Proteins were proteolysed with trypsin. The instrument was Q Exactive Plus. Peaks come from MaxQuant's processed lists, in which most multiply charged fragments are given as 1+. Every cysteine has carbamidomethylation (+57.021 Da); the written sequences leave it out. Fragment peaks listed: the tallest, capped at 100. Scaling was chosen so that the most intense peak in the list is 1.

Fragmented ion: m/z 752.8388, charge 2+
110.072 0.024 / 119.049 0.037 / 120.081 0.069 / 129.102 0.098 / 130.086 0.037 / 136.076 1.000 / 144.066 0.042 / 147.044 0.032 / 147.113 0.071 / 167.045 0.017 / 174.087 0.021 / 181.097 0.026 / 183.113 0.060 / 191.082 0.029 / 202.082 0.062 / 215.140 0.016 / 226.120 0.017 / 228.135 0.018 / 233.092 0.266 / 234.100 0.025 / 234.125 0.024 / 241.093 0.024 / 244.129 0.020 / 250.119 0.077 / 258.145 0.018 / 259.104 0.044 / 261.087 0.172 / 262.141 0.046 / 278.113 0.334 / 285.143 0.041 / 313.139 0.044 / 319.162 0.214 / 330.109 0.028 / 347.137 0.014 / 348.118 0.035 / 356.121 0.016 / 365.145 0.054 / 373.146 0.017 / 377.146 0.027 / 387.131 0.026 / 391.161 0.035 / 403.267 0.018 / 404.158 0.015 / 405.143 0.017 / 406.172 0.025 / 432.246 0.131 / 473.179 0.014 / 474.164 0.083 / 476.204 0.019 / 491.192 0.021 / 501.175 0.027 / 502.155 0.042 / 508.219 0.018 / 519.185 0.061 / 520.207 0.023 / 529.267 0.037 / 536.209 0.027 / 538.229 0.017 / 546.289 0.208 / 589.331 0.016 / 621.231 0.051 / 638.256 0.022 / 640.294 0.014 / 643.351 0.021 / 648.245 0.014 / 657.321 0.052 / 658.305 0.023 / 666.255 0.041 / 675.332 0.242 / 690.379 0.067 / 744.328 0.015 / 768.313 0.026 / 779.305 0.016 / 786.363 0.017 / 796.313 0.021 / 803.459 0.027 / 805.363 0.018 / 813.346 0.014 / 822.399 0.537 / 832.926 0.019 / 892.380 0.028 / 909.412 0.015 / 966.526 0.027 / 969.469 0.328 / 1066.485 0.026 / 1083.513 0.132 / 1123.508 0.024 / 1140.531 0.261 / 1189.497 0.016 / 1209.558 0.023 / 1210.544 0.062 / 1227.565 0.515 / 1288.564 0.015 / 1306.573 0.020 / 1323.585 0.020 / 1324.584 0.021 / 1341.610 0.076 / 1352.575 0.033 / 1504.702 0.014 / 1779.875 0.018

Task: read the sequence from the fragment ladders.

Neutral mass 1503.663 Da (precursor m/z 752.8388, 2+).

Starting from water plus a proton (19.018), the y series reads from the C-terminus:
y1 147.113: +128.095 = K
y2 262.141: +115.028 = D
y3 319.162: +57.021 = G
y4 432.246: +113.084 = L/I
y5 546.289: +114.043 = N
y6 675.332: +129.043 = E
y7 822.399: +147.067 = F
y8 969.469: +147.070 = F
y9 1083.513: +114.044 = N
y10 1140.531: +57.018 = G
y11 1227.565: +87.034 = S
y12 1341.610: +114.045 = N
Remainder from the last y ion to MH+: 163.06 = Y

b-ion series, N-terminus onward, starting at 1.007 (a proton):
b2 278.113: +277.106 = a mass that would fit N + Y
b3 365.145: +87.032 = S
b5 536.209: +171.064 = a mass that would fit G + N

YNSGNFFENLGDK, calculated mass 1503.663 Da, is the peptide that was matched. The ladders do not distinguish L from I.

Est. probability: 99%
Peak annotations: 136.076 imm Y, 822.399 y7, 1227.565 y11, 278.113 b2, 969.469 y8, 1140.531 y10, 675.332 y6, 319.162 y3, 546.289 y5, 261.087 b2-NH3, 1083.513 y9, 432.246 y4, 129.102 y1-H2O, 250.119 a2, 1341.610 y12, 147.113 y1, 120.081 imm F, 202.082 internal NS, 1210.544 y11-NH3, 519.185 b5-NH3, 365.145 b3, 657.321 y6-H2O, 262.141 y2, 259.104 internal NSG, 666.255 b6-NH3, 130.086 y1-NH3, 529.267 y5-NH3, 348.118 b3-NH3, 391.161 internal FEN, 536.209 b5, 1066.485 y9-NH3, 406.172 internal SGNF, 1123.508 y10-NH3, 241.093 internal NSG-H2O, 1209.558 y11-H2O, 658.305 y6-NH3, 174.087 internal NS-CO, 1324.584 y12-NH3, 244.129 y2-H2O, 228.135 internal NL, 508.219 a5, 538.229 internal NFFE, 373.146 internal NSGN, 405.143 b4-NH3, 404.158 b4-H2O, 744.328 precursor-NH3++, 347.137 b3-H2O